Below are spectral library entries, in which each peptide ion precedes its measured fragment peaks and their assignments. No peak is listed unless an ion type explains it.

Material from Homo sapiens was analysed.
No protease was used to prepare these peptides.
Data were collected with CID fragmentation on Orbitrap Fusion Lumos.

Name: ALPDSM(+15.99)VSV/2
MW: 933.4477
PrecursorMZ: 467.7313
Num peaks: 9
157.133 17 a2
185.128 20 b2
205.118 38 y2
304.186 26 y3
449.168 37 internal DSM(+15.99)V
631.277 41 b6
730.344 85 b7
750.333 100 y7
817.371 89 b8
Certainty: 99%

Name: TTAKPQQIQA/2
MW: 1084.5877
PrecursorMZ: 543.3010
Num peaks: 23
200.103 18 y2-H2O
201.087 10 y2-NH3
203.103 6 b2
218.113 21 y2
242.150 8 internal QI
256.129 6 b3-H2O
301.186 6 internal TAK
331.197 9 y3
378.206 6 b7^2+
402.234 17 b4
434.747 19 b8^2+
442.256 7 y8^2+
467.261 10 internal PQQI
489.771 28 b9-H2O^2+
498.777 100 b9^2+
595.316 11 internal PQQIQ
599.351 13 a6
627.348 6 b6
684.368 31 y6
755.404 32 b7
812.464 8 y7
868.491 95 b8
883.501 19 y8
Certainty: 99%

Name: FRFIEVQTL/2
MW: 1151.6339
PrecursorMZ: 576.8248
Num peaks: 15
233.149 28 y2
304.176 9 b2
343.197 20 y3-H2O
361.207 20 y3
442.265 14 y4-H2O
451.245 7 b3
460.273 9 y4
502.272 35 b8-H2O^2+
511.276 90 b8^2+
589.318 9 y5
693.372 58 b5
792.439 100 b6
849.471 9 y7
920.498 97 b7
1021.545 7 b8
Certainty: 99%